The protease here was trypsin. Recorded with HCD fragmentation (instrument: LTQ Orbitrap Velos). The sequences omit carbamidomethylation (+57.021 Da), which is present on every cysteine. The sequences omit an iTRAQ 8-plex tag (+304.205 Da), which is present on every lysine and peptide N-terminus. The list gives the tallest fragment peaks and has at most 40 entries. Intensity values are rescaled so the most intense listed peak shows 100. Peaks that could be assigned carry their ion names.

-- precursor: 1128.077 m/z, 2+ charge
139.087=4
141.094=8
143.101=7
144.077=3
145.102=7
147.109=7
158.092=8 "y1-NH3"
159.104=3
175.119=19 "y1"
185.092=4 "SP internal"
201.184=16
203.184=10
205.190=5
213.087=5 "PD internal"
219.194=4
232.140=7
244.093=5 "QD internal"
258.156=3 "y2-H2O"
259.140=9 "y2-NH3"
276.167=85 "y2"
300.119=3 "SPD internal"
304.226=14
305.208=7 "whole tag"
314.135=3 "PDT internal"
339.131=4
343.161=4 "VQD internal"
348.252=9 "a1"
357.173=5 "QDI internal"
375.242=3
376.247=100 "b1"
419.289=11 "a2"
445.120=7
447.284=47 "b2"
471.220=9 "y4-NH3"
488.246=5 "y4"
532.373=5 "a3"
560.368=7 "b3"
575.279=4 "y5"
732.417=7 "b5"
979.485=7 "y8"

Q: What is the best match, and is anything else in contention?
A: AAIGDTTVQDIQYSPDTR, near certain